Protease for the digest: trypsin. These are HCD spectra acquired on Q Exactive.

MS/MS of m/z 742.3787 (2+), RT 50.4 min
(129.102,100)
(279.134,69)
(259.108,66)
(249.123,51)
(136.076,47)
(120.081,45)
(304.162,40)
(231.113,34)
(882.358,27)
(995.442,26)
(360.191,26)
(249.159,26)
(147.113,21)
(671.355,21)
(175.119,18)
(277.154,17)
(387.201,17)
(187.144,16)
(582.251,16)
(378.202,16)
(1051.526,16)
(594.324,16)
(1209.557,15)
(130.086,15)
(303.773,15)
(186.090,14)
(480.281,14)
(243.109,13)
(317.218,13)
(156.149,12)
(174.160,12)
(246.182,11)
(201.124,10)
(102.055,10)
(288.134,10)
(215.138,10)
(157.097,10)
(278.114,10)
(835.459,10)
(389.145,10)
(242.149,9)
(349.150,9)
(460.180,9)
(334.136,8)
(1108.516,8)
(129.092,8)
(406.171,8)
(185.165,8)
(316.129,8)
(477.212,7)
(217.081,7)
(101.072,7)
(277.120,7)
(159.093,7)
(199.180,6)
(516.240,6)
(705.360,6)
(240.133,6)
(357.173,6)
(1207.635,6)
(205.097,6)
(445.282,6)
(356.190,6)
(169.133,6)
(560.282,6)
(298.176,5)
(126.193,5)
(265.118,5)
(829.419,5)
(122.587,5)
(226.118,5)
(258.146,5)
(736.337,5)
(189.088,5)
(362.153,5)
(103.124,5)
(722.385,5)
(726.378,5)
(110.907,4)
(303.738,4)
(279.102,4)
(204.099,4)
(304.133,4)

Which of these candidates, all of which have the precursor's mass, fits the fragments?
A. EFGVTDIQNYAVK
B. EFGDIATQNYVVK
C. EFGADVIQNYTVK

Option A.

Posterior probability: 0.99
Labelled peaks: 101.072 immonium Q, 102.055 a1, 120.081 immonium F, 129.102 y1-H2O, 130.086 y1-NH3, 136.076 immonium Y, 147.113 y1, 240.133 GVT-H2O internal, 246.182 y2, 249.123 a2, 258.146 GVT internal, 259.108 b2-H2O, 277.120 b2, 316.129 b3-H2O, 317.218 y3, 334.136 b3, 349.150 NYA internal, 356.190 IQN internal, 406.171 QNY internal, 477.212 QNYA internal, 480.281 y4, 516.240 b5-H2O, 594.324 y5, 705.360 y6-NH3, 722.385 y6, 835.459 y7, 1051.526 y9, 1207.635 y11